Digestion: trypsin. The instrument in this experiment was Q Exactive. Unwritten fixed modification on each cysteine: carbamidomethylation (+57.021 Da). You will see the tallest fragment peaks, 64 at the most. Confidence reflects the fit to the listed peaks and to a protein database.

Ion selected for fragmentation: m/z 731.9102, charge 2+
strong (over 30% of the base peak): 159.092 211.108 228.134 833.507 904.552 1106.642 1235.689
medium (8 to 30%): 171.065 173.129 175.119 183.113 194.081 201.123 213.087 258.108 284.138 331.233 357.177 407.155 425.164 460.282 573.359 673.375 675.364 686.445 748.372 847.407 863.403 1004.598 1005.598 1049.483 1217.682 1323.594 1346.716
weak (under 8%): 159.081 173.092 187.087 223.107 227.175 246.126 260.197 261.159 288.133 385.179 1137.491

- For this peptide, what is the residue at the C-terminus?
  Lysine (K).

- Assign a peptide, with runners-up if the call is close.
  VQETTAFLLEALK - almost certain

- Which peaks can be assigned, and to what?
  228.134 b2; 1235.689 y11; 211.108 b2-NH3; 833.507 y7; 904.552 y8; 1106.642 y10; 1005.598 y9; 1346.716 y12-NH3; 573.359 y5; 331.233 y3; 258.108 int QE; 686.445 y6; 357.177 b3; 460.282 y4; 673.375 y12-H2O^2; 1217.682 y11-H2O; 260.197 y2; 173.092 int TA; 227.175 int LL; 261.159 int FL